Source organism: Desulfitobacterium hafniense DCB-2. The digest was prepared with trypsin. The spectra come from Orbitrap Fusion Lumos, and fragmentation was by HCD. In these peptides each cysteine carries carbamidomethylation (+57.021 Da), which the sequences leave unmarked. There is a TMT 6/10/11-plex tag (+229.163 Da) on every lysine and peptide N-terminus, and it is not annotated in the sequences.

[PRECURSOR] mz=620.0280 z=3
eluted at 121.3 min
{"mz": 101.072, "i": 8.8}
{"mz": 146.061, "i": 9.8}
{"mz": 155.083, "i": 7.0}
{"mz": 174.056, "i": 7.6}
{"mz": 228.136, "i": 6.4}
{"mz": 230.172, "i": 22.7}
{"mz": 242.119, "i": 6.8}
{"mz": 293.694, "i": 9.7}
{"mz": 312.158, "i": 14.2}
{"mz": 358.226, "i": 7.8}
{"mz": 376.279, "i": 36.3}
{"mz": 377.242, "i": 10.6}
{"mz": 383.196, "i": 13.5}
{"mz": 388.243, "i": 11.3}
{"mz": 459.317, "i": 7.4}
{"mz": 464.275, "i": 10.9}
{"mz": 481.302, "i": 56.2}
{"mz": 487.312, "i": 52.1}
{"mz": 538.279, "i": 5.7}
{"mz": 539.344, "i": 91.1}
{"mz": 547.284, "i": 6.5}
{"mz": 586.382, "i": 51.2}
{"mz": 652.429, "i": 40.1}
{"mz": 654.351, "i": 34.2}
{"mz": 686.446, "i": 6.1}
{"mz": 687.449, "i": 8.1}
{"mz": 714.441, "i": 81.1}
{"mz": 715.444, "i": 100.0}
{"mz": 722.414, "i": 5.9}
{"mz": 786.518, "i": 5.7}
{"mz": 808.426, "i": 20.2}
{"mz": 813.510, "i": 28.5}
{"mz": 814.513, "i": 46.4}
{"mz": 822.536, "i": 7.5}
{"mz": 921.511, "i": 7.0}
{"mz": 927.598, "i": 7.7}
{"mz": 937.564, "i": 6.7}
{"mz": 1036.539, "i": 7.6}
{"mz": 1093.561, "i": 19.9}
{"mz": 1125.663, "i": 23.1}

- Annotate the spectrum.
  376.279 = y1, 539.344 = y2, 652.429 = y3, 822.536 = y5, 937.564 = y6, 377.242 = b1, 464.275 = b2, 654.351 = b3, 808.426 = b5, 921.511 = b6, 1036.539 = b7, 1093.561 = b8, 383.196 = internal PGLD, 230.172 = tag ion

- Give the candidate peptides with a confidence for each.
  #1 FSW[+3.9949]PGLDGLIYK	90%